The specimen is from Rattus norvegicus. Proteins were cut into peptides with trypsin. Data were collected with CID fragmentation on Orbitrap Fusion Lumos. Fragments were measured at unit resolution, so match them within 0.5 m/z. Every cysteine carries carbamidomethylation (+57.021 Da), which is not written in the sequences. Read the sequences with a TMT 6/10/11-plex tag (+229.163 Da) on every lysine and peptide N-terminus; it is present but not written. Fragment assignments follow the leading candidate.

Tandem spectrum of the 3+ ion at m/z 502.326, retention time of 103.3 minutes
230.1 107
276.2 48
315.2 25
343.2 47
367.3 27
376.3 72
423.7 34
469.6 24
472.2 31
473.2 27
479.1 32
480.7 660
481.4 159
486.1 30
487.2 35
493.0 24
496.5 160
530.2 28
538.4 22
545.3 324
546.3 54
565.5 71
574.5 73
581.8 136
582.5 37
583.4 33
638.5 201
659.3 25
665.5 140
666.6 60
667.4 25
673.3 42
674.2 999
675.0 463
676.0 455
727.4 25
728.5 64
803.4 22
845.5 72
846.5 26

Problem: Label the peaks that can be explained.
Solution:
376.3	y1 +K
480.7	y4^2+ +NLK
538.4	y5^2+ +D
581.8	y6^2+ +S
343.2	b1 +L
545.3	b3 +SD
659.3	b4 +N
565.5	b6^2+ +LK
315.2	a1
496.5	parent-H2O^3+
546.3	b3 isotope

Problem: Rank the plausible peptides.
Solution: {"LSDNLKK": "99%"}

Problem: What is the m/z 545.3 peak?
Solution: The peak at m/z 545.3 comes from b3, that is, the first 3 residues (LSD), charge 1+.

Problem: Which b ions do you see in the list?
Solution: b1, b3, b4 and b6.

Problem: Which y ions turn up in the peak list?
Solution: y1, y4, y5 and y6.

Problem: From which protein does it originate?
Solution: Retinol dehydrogenase 7 (Rdh7, P55006), residues 219 to 225.